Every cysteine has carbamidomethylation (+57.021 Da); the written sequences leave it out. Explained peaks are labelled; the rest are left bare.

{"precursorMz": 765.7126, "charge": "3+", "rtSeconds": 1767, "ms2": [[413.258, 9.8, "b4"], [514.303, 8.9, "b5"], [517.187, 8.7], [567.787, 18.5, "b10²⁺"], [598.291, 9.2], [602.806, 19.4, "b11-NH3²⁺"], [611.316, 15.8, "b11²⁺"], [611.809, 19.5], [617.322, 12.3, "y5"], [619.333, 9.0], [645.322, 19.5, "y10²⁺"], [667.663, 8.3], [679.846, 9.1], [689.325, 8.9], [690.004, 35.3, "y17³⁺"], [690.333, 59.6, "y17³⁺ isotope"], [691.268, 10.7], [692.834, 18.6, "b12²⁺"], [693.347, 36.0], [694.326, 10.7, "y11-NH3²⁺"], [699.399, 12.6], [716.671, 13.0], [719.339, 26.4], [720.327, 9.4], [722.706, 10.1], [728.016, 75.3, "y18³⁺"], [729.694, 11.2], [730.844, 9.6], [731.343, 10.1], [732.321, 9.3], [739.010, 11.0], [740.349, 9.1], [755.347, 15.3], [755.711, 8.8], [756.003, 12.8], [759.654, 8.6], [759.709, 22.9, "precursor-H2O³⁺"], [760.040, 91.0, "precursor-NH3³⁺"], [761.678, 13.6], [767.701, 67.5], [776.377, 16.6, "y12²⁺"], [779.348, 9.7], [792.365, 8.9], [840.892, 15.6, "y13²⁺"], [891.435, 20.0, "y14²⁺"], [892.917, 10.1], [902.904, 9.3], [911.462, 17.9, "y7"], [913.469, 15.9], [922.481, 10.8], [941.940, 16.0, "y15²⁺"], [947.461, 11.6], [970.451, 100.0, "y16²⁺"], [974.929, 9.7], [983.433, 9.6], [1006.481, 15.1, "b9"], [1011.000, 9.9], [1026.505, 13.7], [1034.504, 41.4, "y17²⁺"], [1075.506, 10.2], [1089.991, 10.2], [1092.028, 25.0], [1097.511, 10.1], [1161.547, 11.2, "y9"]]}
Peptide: INKGTTEFDKSYFFNVQEK
Confidence: 99%
Modifications: none | Elemental formula: C105H155N25O33 | Calculated mass: 2294.1219 Da | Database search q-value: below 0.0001 | Stretches of unproven order: F8-D9, N15-K19

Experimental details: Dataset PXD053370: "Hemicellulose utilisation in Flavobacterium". Taxon: Flavobacterium sp. F52. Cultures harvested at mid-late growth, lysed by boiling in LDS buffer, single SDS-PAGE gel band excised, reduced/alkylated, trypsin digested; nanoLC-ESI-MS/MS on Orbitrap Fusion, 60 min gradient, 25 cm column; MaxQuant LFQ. Protease used: trypsin. Instrument = Orbitrap Fusion.